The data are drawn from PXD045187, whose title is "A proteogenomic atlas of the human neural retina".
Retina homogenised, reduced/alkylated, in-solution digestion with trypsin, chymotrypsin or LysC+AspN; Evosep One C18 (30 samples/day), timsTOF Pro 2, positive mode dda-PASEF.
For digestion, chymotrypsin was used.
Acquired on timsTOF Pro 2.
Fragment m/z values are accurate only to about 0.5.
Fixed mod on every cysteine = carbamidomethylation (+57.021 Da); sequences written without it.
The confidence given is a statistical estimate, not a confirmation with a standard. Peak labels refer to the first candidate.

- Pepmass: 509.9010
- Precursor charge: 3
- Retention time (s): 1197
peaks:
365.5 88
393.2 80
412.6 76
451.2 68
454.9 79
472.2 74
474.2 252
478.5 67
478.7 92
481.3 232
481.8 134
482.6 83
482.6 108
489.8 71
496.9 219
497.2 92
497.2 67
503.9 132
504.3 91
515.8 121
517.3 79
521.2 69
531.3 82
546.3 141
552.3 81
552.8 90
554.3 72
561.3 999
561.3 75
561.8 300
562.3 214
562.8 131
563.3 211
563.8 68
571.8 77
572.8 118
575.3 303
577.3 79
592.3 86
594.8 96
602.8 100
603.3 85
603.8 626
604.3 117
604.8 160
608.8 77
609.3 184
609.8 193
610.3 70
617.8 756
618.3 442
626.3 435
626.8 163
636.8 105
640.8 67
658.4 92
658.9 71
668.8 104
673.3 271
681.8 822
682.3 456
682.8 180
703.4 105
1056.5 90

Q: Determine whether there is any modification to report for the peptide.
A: No reportable modification.

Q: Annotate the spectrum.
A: {"474.2": "b4", "575.3": "b5 +T", "703.4": "b6 +K", "481.3": "b8 2+ +EE", "561.3": "b9 2+ +C", "617.8": "b10 2+ +L", "681.8": "b11 2+ +Q", "472.2": "b8-H2O 2+", "552.3": "b9-H2O 2+", "608.8": "b10-H2O 2+", "503.9": "p-H2O 3+"}

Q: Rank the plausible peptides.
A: REGMTKEECLQF
Probability: 0.99

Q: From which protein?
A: Proteasome subunit beta type-6 (PSMB6, P28072), residues 178 to 189.

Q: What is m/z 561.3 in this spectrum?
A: m/z 561.3 = b9 2+; the first 9 residues (REGMTKEEC), charge 2+.